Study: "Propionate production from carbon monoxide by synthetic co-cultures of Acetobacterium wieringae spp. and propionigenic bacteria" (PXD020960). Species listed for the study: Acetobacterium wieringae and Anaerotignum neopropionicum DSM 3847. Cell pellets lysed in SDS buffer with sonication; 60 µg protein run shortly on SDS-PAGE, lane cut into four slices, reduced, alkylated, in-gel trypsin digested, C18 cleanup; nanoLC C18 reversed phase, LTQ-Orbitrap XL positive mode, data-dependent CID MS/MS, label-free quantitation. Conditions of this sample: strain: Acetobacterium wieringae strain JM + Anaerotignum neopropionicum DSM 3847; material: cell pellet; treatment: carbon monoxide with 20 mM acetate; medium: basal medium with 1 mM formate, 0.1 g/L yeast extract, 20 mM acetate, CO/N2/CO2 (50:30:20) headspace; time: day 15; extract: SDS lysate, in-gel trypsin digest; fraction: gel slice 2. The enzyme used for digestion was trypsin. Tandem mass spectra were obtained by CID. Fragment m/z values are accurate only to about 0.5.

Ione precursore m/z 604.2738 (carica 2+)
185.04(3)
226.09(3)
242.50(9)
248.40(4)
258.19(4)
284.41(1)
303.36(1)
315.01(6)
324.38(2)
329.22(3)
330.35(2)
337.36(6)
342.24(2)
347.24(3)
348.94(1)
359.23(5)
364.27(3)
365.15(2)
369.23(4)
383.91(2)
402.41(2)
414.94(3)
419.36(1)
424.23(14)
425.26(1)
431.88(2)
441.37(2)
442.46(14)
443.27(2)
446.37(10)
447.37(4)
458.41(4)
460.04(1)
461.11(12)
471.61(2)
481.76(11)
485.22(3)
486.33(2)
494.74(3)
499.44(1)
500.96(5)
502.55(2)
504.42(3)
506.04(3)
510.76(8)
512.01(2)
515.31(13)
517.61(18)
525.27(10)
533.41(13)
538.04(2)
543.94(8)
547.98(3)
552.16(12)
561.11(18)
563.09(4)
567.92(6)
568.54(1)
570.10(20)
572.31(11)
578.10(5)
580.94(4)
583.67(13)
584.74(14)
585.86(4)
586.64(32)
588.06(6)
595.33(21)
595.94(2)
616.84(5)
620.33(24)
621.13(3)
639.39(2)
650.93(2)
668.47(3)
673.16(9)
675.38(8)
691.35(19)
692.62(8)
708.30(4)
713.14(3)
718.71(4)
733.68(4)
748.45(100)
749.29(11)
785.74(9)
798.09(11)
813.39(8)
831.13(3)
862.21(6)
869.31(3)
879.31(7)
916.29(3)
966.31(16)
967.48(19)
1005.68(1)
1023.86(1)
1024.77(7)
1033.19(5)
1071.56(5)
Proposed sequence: SPGSMGASSSPSR
Confidence: secure
Mods: none; Monoisotopic mass: 1206.5299 Da; Error: +2.6 ppm; Share of listed intensity explained: 38%; Protein match: Large ribosomal subunit protein uL3 (rplC, A0A1F2PKG9); Position in protein: 142-154; Taxon: Acetobacterium wieringae; Neutral mass: 1206.533 Da; Order not shown by the fragments: P2-G3, P11-R13
Assignments:
748.45,y8+
620.33,y6+
595.33,p-H2O++
691.35,y7+
561.11,y12++
966.31,y10+
442.46,b5-H2O+
515.31,y5-H2O+
533.41,y5+
749.29,y8+ iso1
446.37,y4+
675.38,b8+
359.23,y3+
447.37,y4+ iso1
329.22,b4+
342.24,y3-NH3+
443.27,b5-H2O+ iso1